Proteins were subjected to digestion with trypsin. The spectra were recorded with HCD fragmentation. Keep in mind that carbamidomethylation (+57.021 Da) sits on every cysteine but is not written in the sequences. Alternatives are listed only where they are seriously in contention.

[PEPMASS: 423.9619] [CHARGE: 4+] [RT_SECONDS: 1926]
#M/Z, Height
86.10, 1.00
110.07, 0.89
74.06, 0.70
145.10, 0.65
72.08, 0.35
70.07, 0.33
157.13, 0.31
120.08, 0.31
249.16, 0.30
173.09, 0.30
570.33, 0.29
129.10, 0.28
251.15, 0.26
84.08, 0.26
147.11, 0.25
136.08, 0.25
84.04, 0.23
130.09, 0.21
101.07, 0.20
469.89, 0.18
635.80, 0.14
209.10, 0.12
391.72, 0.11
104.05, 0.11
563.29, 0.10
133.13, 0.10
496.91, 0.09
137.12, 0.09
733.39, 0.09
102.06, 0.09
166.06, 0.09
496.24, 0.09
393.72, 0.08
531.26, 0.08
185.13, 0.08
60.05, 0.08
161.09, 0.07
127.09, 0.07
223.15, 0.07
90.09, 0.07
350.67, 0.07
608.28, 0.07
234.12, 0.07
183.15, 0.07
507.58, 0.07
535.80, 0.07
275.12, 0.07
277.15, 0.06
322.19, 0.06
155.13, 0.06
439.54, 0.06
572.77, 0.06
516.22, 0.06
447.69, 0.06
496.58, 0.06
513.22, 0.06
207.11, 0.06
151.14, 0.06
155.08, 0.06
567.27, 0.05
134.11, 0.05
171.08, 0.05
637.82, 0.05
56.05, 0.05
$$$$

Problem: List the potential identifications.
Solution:
1) TALHHAAFSGHGEMVK, probability 99%

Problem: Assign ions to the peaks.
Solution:
ion	m/z
y1 +K	147.11
y1^2	74.06
y5	563.29
y6^2 +H	350.67
y6^3	234.12
y9^2 +FSG	496.24
y12^2 +HAA	635.80
y13^3 +H	469.89
y14^3 +L	507.58
y15^3 +A	531.26
b2 +TA	173.09
b13^3	439.54
y1-18	129.10
y1-17	130.09
b2-18	155.08
a2	145.10
internal-AL-28	157.13
internal-AL	185.13
internal-HA	209.10
internal-LH-28	223.15
internal-LH	251.15
internal-HH	275.12
internal-ALH	322.19
S immonium	60.05
V immonium	72.08
E-18 immonium	84.04
K-17 immonium	84.08
L/I immonium	86.10
E immonium	102.06
M immonium	104.05
H immonium	110.07
F immonium	120.08

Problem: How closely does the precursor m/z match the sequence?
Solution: We calculate m/z 423.9623, so the error is -1.0 ppm.

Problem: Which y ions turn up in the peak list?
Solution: y1, y5, y6, y9, y12, y13, y14 and y15.